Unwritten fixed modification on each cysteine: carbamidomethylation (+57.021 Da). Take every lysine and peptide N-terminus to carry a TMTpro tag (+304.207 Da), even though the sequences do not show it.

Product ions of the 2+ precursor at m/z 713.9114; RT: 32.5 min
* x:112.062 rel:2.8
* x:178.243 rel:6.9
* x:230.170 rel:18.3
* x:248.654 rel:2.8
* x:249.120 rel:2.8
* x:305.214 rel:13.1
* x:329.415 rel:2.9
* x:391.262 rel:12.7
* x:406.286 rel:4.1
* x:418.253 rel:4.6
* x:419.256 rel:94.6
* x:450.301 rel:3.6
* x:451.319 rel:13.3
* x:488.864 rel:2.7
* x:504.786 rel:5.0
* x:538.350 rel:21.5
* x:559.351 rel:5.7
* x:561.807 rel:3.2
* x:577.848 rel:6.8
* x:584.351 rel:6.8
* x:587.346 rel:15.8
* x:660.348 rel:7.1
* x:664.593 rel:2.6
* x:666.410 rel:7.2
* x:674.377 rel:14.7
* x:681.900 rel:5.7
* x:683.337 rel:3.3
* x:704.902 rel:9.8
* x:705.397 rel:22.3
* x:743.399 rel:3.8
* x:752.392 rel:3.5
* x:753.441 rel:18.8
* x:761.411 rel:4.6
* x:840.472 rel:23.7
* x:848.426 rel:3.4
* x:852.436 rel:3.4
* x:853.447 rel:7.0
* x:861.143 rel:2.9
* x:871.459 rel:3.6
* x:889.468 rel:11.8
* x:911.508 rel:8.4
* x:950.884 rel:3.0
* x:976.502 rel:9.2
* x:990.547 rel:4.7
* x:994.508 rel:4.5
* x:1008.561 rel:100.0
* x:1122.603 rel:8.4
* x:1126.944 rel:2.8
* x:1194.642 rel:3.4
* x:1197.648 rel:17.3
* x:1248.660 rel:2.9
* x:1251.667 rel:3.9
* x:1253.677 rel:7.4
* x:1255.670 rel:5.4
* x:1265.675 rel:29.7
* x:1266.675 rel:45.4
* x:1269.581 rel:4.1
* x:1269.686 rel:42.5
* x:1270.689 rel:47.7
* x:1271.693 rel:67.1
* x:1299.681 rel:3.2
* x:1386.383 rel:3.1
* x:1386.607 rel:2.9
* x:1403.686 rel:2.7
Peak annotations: {"451.32": "y1 +K", "538.35": "y2 +S", "666.41": "y3 +Q", "753.44": "y4 +S", "840.47": "y5 +S", "911.51": "y6 +A", "1008.56": "y7 +P", "504.79": "y7 2+", "419.26": "b1 +N", "587.35": "b3 +PA", "674.38": "b4 +S", "761.41": "b5 +S", "889.47": "b6 +Q", "976.50": "b7 +S", "990.55": "y7-H2O", "743.40": "b5-H2O", "871.46": "b6-H2O", "391.26": "a1", "559.35": "a3", "704.90": "precursor-H2O 2+", "705.40": "precursor-NH3 2+", "305.21": "intact tag"}
What it could be:
- NPASSQSK 0.99
Modified residues: only the fixed ones; Calculated monoisotopic mass: 1425.8073 Da; Precursor mass error: +0.7 ppm; Explained intensity: 51%; Cleavages seen: 7 of 7; Protein: GRB2-associated-binding protein 1 (GAB1, Q13480); Taxon: Homo sapiens; Neutral mass: 1425.808 Da; Residues whose order the peaks leave open: none

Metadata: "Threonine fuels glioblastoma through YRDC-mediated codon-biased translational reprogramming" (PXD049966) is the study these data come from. organism=Homo sapiens. Cell pellets lysed in NP-40 buffer with protease and phosphatase inhibitors; 50 µg protein trypsin-digested, TMTpro labelled, fractionated, and analysed on an Orbitrap Fusion Lumos with MS2 acquisition. Sample details: strain: GSC456; material: glioblastoma stem cells; health: glioblastoma; fraction: 04. Protease: trypsin. These are HCD spectra acquired on Orbitrap Fusion Lumos.